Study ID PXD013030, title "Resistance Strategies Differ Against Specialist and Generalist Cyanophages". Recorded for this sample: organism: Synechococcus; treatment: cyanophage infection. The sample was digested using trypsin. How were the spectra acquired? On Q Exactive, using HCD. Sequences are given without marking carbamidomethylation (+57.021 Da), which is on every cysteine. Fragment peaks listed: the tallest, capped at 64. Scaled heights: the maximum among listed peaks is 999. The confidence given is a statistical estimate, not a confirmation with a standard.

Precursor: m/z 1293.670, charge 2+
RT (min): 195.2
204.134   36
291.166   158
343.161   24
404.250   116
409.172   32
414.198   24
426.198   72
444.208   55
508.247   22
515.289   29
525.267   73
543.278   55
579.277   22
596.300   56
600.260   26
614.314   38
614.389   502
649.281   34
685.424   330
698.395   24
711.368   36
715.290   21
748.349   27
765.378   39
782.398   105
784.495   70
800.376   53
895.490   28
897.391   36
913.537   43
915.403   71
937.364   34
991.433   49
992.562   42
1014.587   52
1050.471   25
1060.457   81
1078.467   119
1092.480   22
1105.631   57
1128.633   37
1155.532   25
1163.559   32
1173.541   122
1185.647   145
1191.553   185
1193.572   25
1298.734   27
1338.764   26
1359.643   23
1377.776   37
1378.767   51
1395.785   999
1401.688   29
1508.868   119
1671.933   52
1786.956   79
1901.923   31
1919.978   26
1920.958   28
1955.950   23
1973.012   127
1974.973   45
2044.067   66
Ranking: no confident match
Measured neutral mass: 2585.325 Da